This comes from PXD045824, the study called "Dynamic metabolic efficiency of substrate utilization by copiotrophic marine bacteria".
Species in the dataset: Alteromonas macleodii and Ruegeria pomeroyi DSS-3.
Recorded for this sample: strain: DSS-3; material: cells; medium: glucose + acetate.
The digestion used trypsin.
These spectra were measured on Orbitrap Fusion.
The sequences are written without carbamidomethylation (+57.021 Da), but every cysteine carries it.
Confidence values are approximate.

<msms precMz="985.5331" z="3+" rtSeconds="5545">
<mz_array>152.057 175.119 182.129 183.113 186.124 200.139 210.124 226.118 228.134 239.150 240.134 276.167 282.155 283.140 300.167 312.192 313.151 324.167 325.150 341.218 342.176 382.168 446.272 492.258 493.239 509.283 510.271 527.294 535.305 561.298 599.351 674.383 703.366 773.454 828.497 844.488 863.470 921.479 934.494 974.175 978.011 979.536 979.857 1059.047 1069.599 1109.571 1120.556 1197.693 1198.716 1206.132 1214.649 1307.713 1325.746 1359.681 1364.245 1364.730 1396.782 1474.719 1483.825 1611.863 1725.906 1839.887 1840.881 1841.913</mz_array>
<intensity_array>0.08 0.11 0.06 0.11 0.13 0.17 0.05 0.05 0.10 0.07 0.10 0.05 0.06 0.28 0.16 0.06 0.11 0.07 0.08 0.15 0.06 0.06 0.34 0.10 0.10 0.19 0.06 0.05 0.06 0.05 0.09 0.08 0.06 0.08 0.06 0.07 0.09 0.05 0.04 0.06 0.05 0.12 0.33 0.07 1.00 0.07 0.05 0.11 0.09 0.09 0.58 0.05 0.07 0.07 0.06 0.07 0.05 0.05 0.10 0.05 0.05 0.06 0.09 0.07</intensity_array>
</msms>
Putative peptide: QVNGKPLTYLDNGASAQKPQAVIDAVTR - very likely, 90%
Monoisotopic mass: 2953.5621 Da; Matched intensity: 71%; Backbone bonds with an ion: 19 of 27; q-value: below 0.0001; Protein's organism: Ruegeria pomeroyi; Observed mass: 2953.577 Da; Stretches of unproven order: Q1-V2, G4-K5, P6-L7, Y9-D11, G13-A14, P19-Q20, A25-V26
Fragment assignments:
| m/z | ion |
|---|---|
| 1069.599 | y10 |
| 1214.649 | y23^2 |
| 446.272 | y4 |
| 979.857 | parent-17^3 |
| 509.283 | b5-18 |
| 200.139 | a2 |
| 300.167 | int(NGK) |
| 186.124 | int(GK) |
| 979.536 | parent-18^3 |
| 1197.693 | y11 |
| 175.119 | y1 |
| 1483.825 | y14 |
| 228.134 | b2 |
| 863.470 | y17^2 |
| 1206.132 | y23-17^2 |
| 599.351 | y11^2 |
| 773.454 | y7 |
| 674.383 | y6 |
| 325.150 | b3-17 |
| 844.488 | y8 |
| 1109.571 | y21^2 |
| 324.167 | b3-18 |
| 1059.047 | y20^2 |
| 1325.746 | y12 |
| 510.271 | b5-17 |
| 703.366 | int(PLTYLD) |
| 312.192 | int(PLT) |
| 535.305 | y10^2 |
| 342.176 | b3 |
| 382.168 | b4-17 |
| 1611.863 | y16 |
| 561.298 | y5 |
| 210.124 | b2-18 |
| 527.294 | b5 |
| 1396.782 | y13 |
| 226.118 | int(PQ) |
| 1725.906 | y17 |
| 276.167 | y2 |
| 934.494 | b18-18^2 |